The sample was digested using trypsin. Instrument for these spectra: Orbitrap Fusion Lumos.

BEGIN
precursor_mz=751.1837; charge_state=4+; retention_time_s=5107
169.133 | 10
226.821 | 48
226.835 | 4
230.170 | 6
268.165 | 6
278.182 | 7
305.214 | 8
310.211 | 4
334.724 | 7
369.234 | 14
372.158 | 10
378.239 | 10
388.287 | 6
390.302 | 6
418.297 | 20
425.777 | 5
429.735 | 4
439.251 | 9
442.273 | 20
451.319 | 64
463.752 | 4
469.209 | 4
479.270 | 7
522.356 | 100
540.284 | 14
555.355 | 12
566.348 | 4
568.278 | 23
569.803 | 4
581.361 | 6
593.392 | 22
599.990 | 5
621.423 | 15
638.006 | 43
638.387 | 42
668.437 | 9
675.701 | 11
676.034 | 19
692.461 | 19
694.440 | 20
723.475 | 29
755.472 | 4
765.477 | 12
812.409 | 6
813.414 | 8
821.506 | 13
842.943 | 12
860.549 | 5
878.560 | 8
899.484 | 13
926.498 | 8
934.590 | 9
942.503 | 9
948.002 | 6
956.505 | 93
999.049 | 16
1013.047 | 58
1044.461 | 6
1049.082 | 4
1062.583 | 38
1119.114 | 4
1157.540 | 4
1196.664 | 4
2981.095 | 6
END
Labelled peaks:
m/z 278.18: b2^2
m/z 305.21: tag ion
m/z 334.72: b3^2
m/z 369.23: b4-18^2
m/z 378.24: b4^2
m/z 425.78: b5-18^2
m/z 442.27: b1
m/z 451.32: y1
m/z 522.36: y2
m/z 555.36: b2
m/z 593.39: y3
m/z 599.99: b13^3
m/z 638.01: b14^3
m/z 668.44: b3
m/z 675.70: b15^3
m/z 676.03: b15^3 isotope
m/z 694.44: y4
m/z 755.47: b4
m/z 765.48: y5
m/z 842.94: b12^2
m/z 860.55: y6-18
m/z 878.56: y6
m/z 899.48: b13^2
m/z 956.51: b14^2
m/z 1013.05: b15^2
m/z 1062.58: b16^2
m/z 1119.11: b17^2
Assignment: [+304.2071]-HIISIN[+0.9840]DLSRDDLNLVLATAAK[+304.2071]
Assignment confidence: strong, 90%
Alternative assignments: -
Modified residues: a TMTpro tag on the N-terminus, deamidation on N6 and a TMTpro tag on K22
Chemical formula: C120[13C]14H227N31[15N]4O41
Calculated mass: 3000.7105 Da
Intensity explained: 61%
Order not shown by the fragments: I5-D12